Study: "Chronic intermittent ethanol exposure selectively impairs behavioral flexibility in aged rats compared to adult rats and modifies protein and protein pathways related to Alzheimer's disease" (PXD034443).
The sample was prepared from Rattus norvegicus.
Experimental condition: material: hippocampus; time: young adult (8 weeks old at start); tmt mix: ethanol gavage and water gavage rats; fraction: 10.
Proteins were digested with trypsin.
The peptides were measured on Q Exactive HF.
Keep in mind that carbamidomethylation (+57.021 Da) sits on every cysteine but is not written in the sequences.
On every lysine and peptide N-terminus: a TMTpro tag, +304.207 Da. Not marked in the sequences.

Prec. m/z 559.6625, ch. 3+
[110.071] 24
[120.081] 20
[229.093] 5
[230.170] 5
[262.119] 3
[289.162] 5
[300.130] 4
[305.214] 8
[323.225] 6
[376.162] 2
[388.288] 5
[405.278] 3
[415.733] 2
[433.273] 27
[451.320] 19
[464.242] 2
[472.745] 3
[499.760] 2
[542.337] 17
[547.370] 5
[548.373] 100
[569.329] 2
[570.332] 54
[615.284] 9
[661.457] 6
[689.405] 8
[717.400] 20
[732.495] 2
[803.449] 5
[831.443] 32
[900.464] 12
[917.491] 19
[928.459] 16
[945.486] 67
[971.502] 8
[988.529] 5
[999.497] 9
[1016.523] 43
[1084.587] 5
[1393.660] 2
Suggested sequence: QHFNNALPK
Probability: 0.99
PTMs: only the fixed ones; Chemical formula: C64[13C]14H123N17[15N]4O19; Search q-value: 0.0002
Identified fragments: {"548.37": "y2", "945.49": "b5", "570.33": "b2", "1016.52": "b6", "831.44": "b4", "433.27": "b1", "110.07": "imm(H)", "717.40": "b3", "120.08": "imm(F)", "451.32": "y1", "917.49": "a5", "542.34": "a2", "928.46": "b5-NH3", "999.50": "b6-NH3", "689.41": "a3", "305.21": "whole tag", "661.46": "y3", "803.45": "a4", "229.09": "internal-NN", "988.53": "a6", "300.13": "internal-NNA", "262.12": "internal-FN", "405.28": "a1", "464.24": "b5-H2O++", "376.16": "internal-FNN", "732.50": "y4", "499.76": "b6-H2O++"}